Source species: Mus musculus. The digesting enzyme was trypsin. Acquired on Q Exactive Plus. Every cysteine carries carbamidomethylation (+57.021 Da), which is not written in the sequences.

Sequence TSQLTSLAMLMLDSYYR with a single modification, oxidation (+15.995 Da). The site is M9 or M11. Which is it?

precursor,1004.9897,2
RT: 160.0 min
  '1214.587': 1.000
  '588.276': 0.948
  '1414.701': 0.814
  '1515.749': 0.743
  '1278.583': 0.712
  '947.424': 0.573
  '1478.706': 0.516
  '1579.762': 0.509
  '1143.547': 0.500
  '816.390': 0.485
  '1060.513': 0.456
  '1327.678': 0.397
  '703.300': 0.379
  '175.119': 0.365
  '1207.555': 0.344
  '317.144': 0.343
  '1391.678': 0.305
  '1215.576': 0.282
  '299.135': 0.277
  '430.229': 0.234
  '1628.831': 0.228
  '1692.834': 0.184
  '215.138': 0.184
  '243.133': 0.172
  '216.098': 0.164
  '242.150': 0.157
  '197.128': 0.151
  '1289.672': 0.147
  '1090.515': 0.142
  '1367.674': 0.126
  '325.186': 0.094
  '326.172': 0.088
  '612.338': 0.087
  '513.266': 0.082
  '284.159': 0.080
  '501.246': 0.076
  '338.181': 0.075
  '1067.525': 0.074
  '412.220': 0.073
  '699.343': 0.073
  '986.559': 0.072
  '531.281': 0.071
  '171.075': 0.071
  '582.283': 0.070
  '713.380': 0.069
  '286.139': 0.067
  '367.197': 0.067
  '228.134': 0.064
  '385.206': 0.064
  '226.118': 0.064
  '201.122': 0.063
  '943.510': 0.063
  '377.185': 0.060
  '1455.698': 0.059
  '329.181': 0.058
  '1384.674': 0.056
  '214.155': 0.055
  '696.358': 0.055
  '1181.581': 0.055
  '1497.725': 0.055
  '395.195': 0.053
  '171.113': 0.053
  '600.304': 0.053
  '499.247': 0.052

The modified residue is M9: TSQLTSLAM(ox)LMLDSYYR. M9, not M11, is consistent with y7 at 947.424 and y8 at 1060.513.

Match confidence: high, 99%
Identified fragments:
- 171.075: b2-H2O
- 175.119: y1
- 197.128: internal LT-H2O
- 201.122: internal SL
- 214.155: internal QL-CO
- 215.138: internal LT
- 216.098: internal SQ
- 242.150: internal QL
- 299.135: b3-H2O
- 317.144: b3
- 329.181: internal SQL
- 338.181: y2
- 412.220: b4-H2O
- 430.229: b4
- 501.246: y3
- 513.266: b5-H2O
- 531.281: b5
- 588.276: y4
- 600.304: b6-H2O
- 703.300: y5
- 713.380: b7-H2O
- 816.390: y6
- 947.424: y7
- 1060.513: y8
- 1143.547: y9-CH4SO
- 1207.555: y9
- 1214.587: y10-CH4SO
- 1278.583: y10
- 1289.672: b12-NH3
- 1327.678: y11-CH4SO
- 1391.678: y11
- 1414.701: y12-CH4SO
- 1478.706: y12
- 1515.749: y13-CH4SO
- 1579.762: y13
- 1628.831: y14-CH4SO
- 1692.834: y14